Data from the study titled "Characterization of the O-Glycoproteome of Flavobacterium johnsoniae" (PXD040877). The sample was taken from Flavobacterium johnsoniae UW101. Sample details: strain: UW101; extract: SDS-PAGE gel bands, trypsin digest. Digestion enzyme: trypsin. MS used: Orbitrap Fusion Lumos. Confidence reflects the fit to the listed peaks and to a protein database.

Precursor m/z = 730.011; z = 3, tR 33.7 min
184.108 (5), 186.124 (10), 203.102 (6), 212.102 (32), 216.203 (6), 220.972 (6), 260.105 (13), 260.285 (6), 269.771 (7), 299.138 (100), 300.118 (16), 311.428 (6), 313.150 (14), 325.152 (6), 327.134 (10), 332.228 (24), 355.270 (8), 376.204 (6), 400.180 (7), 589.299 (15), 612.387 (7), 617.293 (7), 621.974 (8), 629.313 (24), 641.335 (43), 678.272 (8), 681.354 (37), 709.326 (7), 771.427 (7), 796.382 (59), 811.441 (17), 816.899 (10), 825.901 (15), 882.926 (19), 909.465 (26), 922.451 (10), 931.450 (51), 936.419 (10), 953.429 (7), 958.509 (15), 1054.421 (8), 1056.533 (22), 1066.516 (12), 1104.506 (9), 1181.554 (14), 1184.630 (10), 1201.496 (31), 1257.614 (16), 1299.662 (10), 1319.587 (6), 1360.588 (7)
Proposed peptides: {"YYPNTSYDKFIN[Deamidated]SFDGKK": "99%"}
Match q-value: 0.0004
Protein: Multifunctional fusion protein (secDF, A5FHP4)
Residues: 777-794
Ion assignments: 332.228 is y_3, 681.354 is y_6, 796.382 is y_7, 909.465 is y_8, 1056.533 is y_9, 1184.630 is y_10, 1299.662 is y_11, 825.901 is y_14++, 882.926 is y_15++, 931.450 is y_16++, 327.134 is b_2, 816.899 is y_14-H2O++, 922.451 is y_16-H2O++, 299.138 is a_2, 184.108 is int PN-CO, 186.124 is int GK, 212.102 is int PN, 313.150 is int PNT, 400.180 is int PNTS, 678.272 is int PNTSYD